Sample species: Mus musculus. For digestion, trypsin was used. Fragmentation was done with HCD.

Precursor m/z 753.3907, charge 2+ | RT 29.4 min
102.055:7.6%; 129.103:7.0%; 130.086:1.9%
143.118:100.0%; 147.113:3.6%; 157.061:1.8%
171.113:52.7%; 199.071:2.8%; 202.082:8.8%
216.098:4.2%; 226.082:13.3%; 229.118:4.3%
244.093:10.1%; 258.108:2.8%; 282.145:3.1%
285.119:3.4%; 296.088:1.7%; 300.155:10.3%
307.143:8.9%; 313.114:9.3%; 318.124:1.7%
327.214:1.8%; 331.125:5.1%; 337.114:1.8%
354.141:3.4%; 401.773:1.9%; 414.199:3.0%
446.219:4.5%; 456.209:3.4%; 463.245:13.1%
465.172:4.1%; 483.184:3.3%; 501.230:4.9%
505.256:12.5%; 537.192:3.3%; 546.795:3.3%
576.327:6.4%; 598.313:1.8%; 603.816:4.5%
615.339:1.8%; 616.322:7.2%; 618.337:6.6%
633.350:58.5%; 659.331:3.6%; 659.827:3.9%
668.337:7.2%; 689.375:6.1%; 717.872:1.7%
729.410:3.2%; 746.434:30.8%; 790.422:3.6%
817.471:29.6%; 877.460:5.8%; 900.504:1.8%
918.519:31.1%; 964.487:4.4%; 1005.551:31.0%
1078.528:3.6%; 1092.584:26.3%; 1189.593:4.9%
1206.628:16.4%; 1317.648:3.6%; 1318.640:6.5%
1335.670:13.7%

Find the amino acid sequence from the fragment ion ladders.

The precursor ion at m/z 753.3907 carries charge 2+, so its neutral mass is 1504.767 Da.

We read the y series from the C-terminus, starting from water plus a proton (19.018):
y1 147.113: +128.095 = K
y2 307.143: +160.030 = C(+57.02)
y3 463.245: +156.102 = R
y4 576.327: +113.082 = L/I
y5 633.350: +57.023 = G
y6 746.434: +113.084 = L/I
y7 817.471: +71.037 = A
y8 918.519: +101.048 = T
y9 1005.551: +87.032 = S
y10 1092.584: +87.033 = S
y11 1206.628: +114.044 = N
y12 1335.670: +129.042 = E
Last y ion to MH+: 170.10 = a gap, perhaps A + V, or G + L/I

b ions, from the N-terminus, starting at a proton (1.007):
b2 171.113: +170.106 = a gap, perhaps A + V, or G + L/I
b3 300.155: +129.042 = E
b4 414.199: +114.044 = N
b5 501.230: +87.031 = S

Together the steps give [gap 170.106]ENSSTALGLRC(+57.02)K, with each open stretch written as its mass. Mass does not tell L from I, so L stands for either.

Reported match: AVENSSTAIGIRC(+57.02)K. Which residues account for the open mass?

AV weighs 170.106, for the gap of 170.106.
The whole peptide comes to 1504.767 Da, against 1504.767 measured.

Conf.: confident
Peaks accounted for: 102.055 imm E | 129.103 y(1)-18 | 130.086 y(1)-17 | 143.118 a(2) | 147.113 y(1) | 171.113 b(2) | 202.082 int. NS | 216.098 int. EN-28 | 226.082 int. EN-18 | 229.118 int. VE | 244.093 int. EN | 282.145 b(3)-18 | 300.155 b(3) | 307.143 y(2) | 313.114 int. ENS-18 | 327.214 int. GIR | 331.125 int. ENS | 414.199 b(4) | 446.219 y(3)-17 | 463.245 y(3) | 501.230 b(5) | 546.795 y(10)^2 | 576.327 y(4) | 603.816 y(11)^2 | 616.322 y(5)-17 | 633.350 y(5) | 659.331 y(12)-18^2 | 659.827 y(12)-17^2 | 668.337 y(12)^2 | 717.872 y(13)^2 | 729.410 y(6)-17 | 746.434 y(6) | 817.471 y(7) | 900.504 y(8)-18 | 918.519 y(8) | 1005.551 y(9) | 1092.584 y(10) | 1189.593 y(11)-17 | 1206.628 y(11) | 1317.648 y(12)-18 | 1318.640 y(12)-17 | 1335.670 y(12)